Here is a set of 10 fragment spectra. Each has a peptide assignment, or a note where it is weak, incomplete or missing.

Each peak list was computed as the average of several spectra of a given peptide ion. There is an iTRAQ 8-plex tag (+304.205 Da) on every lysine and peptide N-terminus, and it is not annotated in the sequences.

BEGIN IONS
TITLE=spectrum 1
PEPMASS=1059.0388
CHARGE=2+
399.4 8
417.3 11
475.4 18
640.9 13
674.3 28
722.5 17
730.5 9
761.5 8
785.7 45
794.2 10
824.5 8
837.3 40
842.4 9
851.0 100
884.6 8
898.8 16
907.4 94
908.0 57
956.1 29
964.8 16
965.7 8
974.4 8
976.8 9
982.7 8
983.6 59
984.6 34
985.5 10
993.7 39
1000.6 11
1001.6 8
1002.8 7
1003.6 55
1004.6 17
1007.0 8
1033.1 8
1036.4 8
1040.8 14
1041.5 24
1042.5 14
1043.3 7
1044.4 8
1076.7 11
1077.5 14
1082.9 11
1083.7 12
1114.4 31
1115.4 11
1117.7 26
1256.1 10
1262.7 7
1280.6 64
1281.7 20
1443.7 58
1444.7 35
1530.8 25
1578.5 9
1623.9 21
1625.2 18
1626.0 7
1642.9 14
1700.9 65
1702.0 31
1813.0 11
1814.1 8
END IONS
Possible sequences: {"GINEDGINYYSGLIDGL": "firm, 99%"}
Explained peaks:
mz,ion
417.3,y4
674.3,y7
837.3,y8
1000.6,y9
1114.4,y10
1642.9,y15
475.4,b2
1003.6,b7
1117.7,b8
1280.6,b9
1443.7,b10
1530.8,b11
1700.9,b13
399.4,y4-H2O
982.7,y9-H2O
1262.7,b9-H2O
1001.6,y9 13C
1004.6,b7 13C
1115.4,y10 13C
1281.7,b9 13C
1444.7,b10 13C
1702.0,b13 13C

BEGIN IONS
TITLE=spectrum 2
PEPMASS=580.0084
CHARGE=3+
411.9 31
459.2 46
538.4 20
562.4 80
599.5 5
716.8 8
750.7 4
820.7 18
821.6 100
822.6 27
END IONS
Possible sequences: {"GLGVNTAPWSK": "tentative, 60%"}
Explained peaks:
mz,ion
538.4,y2
821.6,y4
459.2,b7++
822.6,y4 13C

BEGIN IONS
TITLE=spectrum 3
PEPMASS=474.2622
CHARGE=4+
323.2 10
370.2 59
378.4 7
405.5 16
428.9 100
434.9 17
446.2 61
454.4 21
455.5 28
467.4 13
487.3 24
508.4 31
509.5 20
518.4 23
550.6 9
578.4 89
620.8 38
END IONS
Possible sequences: {"TVPHLADAMHAAVTR": "good, 90%"}
Explained peaks:
mz,ion
446.2,y4
428.9,y8++
578.4,y11++
370.2,b4++
620.8,b9++
487.3,b2-H2O
378.4,a1

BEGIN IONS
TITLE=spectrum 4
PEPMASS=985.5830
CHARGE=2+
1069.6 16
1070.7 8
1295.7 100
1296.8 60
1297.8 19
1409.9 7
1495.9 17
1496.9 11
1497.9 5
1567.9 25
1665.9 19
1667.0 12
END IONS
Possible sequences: {"VASLPEGGVLLLENVR": "tentative, 60%"}
Explained peaks:
mz,ion
1069.6,y10
1295.7,y12
1495.9,y14
1070.7,y10 13C
1296.8,y12 13C
1496.9,y14 13C

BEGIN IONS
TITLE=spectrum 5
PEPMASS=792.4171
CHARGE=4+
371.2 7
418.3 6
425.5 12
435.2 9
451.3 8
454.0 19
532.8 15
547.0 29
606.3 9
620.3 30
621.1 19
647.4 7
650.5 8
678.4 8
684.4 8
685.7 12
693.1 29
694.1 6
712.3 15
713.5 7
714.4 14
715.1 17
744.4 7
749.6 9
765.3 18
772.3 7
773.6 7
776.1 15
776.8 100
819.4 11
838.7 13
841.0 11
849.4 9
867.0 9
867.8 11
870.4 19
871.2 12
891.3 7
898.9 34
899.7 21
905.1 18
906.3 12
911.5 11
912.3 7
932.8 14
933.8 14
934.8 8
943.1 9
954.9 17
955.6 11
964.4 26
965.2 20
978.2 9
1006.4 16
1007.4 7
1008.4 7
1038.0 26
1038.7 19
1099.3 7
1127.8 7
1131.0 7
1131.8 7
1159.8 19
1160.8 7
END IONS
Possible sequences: {"IFFHGWFMGPLTEGKYPDIM[+15.9949]R": "firm, 99%"}
Explained peaks:
mz,ion
435.2,y3
647.4,y5
650.5,y8++
765.3,y10++
898.9,y13++
964.4,y14++
1038.0,y15++
1131.0,y16++
1159.8,y17++
773.6,y17+++
418.3,b1
712.3,b3
849.4,b4
425.5,b4++
454.0,b5++
547.0,b6++
620.3,b7++
714.4,b9++
841.0,b16+++
684.4,a3
819.4,b11++ or y18+++
870.4,y12++ or b12++

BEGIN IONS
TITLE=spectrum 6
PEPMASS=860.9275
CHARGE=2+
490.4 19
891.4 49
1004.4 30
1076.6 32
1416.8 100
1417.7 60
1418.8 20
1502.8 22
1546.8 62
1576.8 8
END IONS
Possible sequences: {"GQNLLDMEPEDR": "good, 90%"}
Explained peaks:
mz,ion
891.4,y7
1004.4,y8
490.4,b2
1076.6,b7
1546.8,b11

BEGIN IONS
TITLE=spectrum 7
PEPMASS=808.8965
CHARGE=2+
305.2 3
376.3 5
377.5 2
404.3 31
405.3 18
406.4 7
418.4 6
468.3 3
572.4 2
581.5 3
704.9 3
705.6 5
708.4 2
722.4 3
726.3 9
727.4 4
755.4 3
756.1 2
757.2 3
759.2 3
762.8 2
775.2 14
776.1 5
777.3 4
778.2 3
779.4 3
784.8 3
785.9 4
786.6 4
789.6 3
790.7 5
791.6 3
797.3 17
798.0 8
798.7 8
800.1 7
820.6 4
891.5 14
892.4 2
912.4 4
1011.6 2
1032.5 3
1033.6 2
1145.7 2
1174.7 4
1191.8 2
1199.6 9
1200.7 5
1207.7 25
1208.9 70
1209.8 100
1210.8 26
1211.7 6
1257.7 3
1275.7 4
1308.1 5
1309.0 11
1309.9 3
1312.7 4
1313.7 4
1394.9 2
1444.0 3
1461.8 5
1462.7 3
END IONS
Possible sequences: {"ITADDAPGETWH": "good, 90%"}
Explained peaks:
mz,ion
726.3,y6
797.3,y7
912.4,y8
1199.6,y11
418.4,b1
705.6,b4
820.6,b5
891.5,b6
1174.7,b9
1275.7,b10
1461.8,b11
708.4,y6-H2O
1257.7,b10-H2O
800.1,precursor-H2O++
727.4,y6 13C
892.4,b6 13C
1200.7,y11 13C
1462.7,b11 13C

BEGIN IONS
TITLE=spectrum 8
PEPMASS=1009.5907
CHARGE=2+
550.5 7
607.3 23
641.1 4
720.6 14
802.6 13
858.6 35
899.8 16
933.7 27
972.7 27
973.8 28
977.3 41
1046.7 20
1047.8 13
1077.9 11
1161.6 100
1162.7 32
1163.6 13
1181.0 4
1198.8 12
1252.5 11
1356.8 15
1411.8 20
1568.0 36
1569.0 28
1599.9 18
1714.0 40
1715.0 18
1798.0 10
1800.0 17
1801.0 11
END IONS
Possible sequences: {"DIESALLDHLGVK": "firm, 99%"}
Explained peaks:
mz,ion
550.5,y2
607.3,y3
720.6,y4
972.7,y6
1198.8,y8
1356.8,y10
933.7,b6
1046.7,b7
1161.6,b8
1411.8,b10
1568.0,b12
1181.0,y8-H2O
802.6,b5-H2O
641.1,b9-H2O++
1047.8,b7 13C
1162.7,b8 13C
1569.0,b12 13C

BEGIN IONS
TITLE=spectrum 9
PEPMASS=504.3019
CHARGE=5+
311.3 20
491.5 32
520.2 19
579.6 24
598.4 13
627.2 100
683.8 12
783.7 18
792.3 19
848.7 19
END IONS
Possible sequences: {"TNKPQFQEIIASTK": "tentative, 60%"}
Explained peaks:
mz,ion
783.7,y11++
520.2,b2

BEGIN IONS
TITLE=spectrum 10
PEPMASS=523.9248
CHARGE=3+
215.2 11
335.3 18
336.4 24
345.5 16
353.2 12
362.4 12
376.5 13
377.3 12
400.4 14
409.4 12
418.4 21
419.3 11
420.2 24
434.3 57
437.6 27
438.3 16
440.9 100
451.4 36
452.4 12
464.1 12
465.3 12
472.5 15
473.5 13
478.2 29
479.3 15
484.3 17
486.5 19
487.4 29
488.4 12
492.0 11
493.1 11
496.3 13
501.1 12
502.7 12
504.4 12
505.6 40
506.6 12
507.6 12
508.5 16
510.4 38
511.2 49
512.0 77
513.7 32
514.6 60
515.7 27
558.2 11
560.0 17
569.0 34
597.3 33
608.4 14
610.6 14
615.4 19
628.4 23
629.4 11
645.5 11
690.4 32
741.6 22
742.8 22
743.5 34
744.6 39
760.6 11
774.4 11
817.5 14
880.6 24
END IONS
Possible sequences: {"GPSGSPWYGSDR": "firm, 99%"}
Explained peaks:
mz,ion
434.3,y4
597.3,y5
880.6,y7
440.9,y7++
484.3,y8++
362.4,b1
690.4,b5
487.4,b7++
569.0,b8++

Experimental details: The biological source of the sample is Arabidopsis thaliana. For these spectra the fragmentation method was CID. Low-resolution MS/MS; allow 0.5 m/z on fragment masses.